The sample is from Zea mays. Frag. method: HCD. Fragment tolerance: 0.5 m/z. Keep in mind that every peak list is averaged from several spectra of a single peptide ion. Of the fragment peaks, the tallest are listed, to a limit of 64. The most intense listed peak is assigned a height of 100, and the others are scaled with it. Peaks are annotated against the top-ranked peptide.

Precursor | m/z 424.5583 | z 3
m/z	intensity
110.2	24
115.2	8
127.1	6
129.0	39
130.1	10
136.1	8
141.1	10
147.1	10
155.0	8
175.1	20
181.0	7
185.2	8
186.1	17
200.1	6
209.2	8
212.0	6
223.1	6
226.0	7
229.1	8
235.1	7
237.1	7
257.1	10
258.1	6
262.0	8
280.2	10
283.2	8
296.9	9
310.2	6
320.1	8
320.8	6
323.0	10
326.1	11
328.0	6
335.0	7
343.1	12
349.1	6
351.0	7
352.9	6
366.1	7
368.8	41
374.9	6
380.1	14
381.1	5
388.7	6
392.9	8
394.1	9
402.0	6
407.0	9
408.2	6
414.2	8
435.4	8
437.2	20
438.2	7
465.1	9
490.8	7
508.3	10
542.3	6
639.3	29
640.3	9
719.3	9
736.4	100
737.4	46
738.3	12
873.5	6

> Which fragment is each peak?
129.0 b2; 175.1 y1; 186.1 b3; 229.1 y2-NH3 or a4; 257.1 b4; 310.2 b5-H2O; 320.1 y6 2+; 326.1 y3-NH3; 343.1 y3; 368.8 y7 2+; 414.2 y4; 437.2 y8 2+; 465.1 b11 2+; 508.3 y10 2+; 542.3 y5; 639.3 y6; 640.3 y6 13C; 719.3 y7-NH3; 736.4 y7; 737.4 y7 13C; 873.5 y8

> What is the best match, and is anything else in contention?
AGGAAAHPPQAPAR - very high, 99%

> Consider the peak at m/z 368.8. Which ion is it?
The annotation at m/z 368.8 is y7 2+, which stands for the last 7 residues (PPQAPAR), charge 2+.

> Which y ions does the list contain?
y1, y3, y4, y5, y6, y7, y8 and y10.

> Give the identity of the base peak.
m/z: 736.4 | Ion: y7 | Description: the last 7 residues (PPQAPAR), charge 1+

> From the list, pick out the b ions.
b2, b3, b4 and b11.